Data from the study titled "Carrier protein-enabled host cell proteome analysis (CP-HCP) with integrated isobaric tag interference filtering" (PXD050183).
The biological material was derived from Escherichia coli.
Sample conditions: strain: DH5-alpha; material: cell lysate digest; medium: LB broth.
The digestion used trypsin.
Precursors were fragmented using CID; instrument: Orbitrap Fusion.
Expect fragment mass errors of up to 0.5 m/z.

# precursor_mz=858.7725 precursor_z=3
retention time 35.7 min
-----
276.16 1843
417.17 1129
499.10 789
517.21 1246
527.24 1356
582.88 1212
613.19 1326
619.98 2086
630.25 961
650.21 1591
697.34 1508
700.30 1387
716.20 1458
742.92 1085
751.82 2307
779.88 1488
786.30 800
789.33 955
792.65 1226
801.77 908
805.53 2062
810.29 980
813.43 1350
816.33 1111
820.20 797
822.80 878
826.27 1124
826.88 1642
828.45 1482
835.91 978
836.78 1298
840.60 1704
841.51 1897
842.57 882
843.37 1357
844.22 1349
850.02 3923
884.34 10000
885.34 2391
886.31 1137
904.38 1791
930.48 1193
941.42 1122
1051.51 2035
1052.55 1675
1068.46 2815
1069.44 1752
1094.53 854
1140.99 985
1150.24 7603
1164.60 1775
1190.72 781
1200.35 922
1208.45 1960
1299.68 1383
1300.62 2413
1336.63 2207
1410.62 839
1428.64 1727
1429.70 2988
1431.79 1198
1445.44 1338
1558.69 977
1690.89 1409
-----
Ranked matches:
#1 (tmt)-EQQTSTFLGN(deam)GIAIPHGTTDTR, probability 95%
Molecular formula: C107[13C]4H177N30[15N]O39
Theoretical neutral mass: 2573.2924 Da
Precursor mass error: +1.3 ppm
Bonds covered: 10 of 21
Organism: Escherichia coli
Order not shown by the fragments: E1-T4, S5-T6, G9-N10, G11-I12, P15-H16, G17-D20, T21-R22
Ions assigned:
276.16: y2 +TR
650.21: y6
884.34: y8 +PH
499.10: y9²⁺ +I
1068.46: y10 +A
619.98: y12²⁺ +GI
1410.62: y14 +GN(deam)
835.91: y16²⁺ +FL
716.20: b4
904.38: b6 +ST
1051.51: b7 +F
1164.60: b8 +L
1336.63: b10 +GN(deam)
789.33: b13²⁺ +GIA
1690.89: b14 +I
1150.24: b20²⁺
826.88: y16-H2O²⁺
786.30: b5-NH3
1140.99: b20-H2O²⁺
885.34: y8 13C
1052.55: b7 13C
1069.44: y10 13C